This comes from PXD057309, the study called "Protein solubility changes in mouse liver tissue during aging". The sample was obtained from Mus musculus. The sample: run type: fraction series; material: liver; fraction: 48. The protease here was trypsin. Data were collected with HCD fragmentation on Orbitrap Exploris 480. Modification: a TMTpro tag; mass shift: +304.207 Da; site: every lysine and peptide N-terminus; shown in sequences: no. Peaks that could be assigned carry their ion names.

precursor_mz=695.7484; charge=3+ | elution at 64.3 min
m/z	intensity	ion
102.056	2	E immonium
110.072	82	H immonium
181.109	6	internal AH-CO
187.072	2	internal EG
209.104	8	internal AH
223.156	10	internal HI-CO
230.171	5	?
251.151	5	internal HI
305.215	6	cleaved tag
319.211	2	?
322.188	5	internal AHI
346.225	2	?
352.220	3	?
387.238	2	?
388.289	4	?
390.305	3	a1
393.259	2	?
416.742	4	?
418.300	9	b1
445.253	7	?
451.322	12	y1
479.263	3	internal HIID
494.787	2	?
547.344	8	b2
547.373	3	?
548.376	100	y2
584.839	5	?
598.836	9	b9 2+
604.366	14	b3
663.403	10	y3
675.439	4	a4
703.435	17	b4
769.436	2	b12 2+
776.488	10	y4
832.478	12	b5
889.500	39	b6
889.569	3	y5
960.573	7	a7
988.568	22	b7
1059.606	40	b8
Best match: LEGVEGVAHIIDPK (0.99)
PTMs: only the fixed ones
Theoretical neutral mass: 2084.2127 Da
Share of listed intensity explained: 92%
Cleavages seen: 13 of 13
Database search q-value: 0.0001
Taxon: Mus musculus
Measured neutral mass: 2084.223 Da
Residues whose order the peaks leave open: none